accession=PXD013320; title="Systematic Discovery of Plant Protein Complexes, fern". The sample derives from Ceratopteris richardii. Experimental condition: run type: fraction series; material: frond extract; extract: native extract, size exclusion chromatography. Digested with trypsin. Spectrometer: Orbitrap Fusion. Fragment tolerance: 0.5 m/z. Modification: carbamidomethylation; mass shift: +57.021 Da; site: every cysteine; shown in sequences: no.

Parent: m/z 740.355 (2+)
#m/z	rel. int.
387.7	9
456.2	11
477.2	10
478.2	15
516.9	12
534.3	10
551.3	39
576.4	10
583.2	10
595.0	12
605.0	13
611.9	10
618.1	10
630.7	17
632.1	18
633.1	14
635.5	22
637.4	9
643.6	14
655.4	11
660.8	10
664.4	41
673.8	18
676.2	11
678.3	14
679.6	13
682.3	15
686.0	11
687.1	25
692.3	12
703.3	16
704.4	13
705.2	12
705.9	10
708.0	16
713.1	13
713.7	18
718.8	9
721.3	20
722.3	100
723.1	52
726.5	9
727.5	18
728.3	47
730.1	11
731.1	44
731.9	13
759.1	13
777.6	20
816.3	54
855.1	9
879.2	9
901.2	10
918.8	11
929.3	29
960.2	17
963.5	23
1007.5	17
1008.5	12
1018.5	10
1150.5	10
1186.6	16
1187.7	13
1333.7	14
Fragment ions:
  551.3 y4
  664.4 y5
  777.6 y6
  963.5 y8
  632.1 b5
  703.3 b6
  816.3 b7
  929.3 b8
  1186.6 b10
  1333.7 b11
  534.3 y4-17
  731.1 p-18(2+)
  1187.7 b10 isotope
Interpretation: (pyro)-QEEFDALLQEFK
Reliability: firm
Modifications: cyclisation to pyroglutamate on the N-terminus
Chemical formula: C68H98N14O23
Calculated mass: 1478.6929 Da
Intensity explained: 29%
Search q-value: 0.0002
Measured neutral mass: 1478.695 Da
Residues whose order the peaks leave open: Q1-F4, Q9-E10